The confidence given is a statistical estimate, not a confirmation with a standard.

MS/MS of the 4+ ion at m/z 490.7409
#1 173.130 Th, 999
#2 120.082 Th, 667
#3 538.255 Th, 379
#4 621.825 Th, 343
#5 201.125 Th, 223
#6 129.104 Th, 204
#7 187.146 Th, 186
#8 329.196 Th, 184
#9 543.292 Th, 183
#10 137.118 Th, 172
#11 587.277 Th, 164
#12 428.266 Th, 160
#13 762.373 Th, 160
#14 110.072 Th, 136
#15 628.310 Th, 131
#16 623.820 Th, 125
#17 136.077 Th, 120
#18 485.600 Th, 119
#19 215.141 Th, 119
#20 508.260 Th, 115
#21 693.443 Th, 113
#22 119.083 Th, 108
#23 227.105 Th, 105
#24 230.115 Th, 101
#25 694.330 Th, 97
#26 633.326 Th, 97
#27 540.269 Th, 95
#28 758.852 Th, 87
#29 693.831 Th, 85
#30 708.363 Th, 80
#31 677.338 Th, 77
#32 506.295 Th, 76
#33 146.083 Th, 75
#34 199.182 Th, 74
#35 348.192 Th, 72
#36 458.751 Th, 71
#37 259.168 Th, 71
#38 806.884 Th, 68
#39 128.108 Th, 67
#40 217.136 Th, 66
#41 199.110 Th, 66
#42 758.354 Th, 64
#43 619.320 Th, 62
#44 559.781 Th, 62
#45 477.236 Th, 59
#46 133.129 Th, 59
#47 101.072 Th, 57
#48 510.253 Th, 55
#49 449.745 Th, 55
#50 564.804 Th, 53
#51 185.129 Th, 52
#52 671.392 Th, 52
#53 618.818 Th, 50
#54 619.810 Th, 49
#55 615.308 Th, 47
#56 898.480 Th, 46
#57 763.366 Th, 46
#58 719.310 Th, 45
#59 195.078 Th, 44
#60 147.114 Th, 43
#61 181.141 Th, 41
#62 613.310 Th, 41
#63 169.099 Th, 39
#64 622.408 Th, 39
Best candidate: SIFPEMHSDSASKDVPGR - almost certain
Mods: none
Monoisotopic mass: 1958.9156 Da
Precursor error: +9.6 ppm
Explained intensity: 53%
Protein match: Rho GTPase-activating protein 17 (ARHGAP17, Q68EM7)
Position in protein: 850-867
Observed mass: 1958.934 Da
Stretches of unproven order: S1-I2, S8-D9, S10-S12, P16-R18
Interpreted peaks:
* 110.072 = imm(H)
* 120.082 = imm(F)
* 173.130 = a(2)
* 199.110 = int. PE-CO
* 201.125 = b(2)
* 227.105 = int. PE
* 329.196 = y(3)
* 348.192 = b(3)
* 428.266 = y(4)
* 449.745 = y(9)-H2O^2
* 458.751 = y(9)^2
* 538.255 = y(15)^3
* 543.292 = y(5)
* 559.781 = y(11)^2
* 587.277 = y(16)^3
* 628.310 = y(12)^2
* 671.392 = y(6)
* 693.831 = y(13)^2
* 694.330 = y(13)^2 13C
* 758.354 = y(14)^2
* 758.852 = y(14)^2 13C
* 806.884 = y(15)^2
* 898.480 = y(9)-H2O

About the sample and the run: Organism(s): Homo sapiens. Sample details: extract: whole proteome; method: triplex SILAC (light/medium/heavy), basic reversed-phase fractionation, Q Exactive; silac mix: light lenalidomide 1 uM, medium lenalidomide 10 uM, heavy DMSO; fraction: 01. Enzyme used for proteolysis: trypsin. Fragmentation | HCD.